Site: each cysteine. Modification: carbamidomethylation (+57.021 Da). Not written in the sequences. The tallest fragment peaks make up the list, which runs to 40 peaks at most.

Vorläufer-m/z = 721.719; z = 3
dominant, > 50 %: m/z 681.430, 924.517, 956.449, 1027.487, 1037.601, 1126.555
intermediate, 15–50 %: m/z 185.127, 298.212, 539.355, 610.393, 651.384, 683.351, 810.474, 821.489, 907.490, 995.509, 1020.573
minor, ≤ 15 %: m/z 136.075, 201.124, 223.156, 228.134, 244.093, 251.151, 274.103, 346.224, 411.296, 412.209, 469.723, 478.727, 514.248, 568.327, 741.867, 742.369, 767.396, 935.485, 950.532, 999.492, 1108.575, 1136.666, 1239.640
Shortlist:
1) HILGFDTGDAVLNEAAQILR(+10): 99%
Share of listed intensity explained: 87% | Bonds covered: 14 of 19 | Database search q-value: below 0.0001 | From protein: RNA transcription, translation and transport factor protein (RTRAF, Q9Y224) | Taxon: Homo sapiens | Precursor neutral mass: 2162.135 Da | Order taken from the database: H1-I2, L3-F5, T7-D9
Fragment matches:
mz,ion
185.127,y1
223.156,a2
228.134,internal-LN
244.093,internal-NE
251.151,b2
274.103,internal-DTG
298.212,y2
346.224,b3-H2O
411.296,y3
412.209,b8-H2O²⁺
469.723,b9-H2O²⁺
478.727,b9²⁺
514.248,b10²⁺
539.355,y4
568.327,b5
610.393,y5
681.430,y6
683.351,b6
741.867,b14²⁺
742.369,b14²⁺ isotope
810.474,y7
907.490,y8-NH3
924.517,y8
956.449,b9
999.492,a10
1020.573,y9-NH3
1027.487,b10
1037.601,y9
1126.555,b11
1136.666,y10
1239.640,b12

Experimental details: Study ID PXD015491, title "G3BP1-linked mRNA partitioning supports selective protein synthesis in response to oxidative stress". Taxon: Homo sapiens. For digestion, trypsin was used. Mass spectrometer: Orbitrap Fusion Lumos. Fragmentation method: HCD.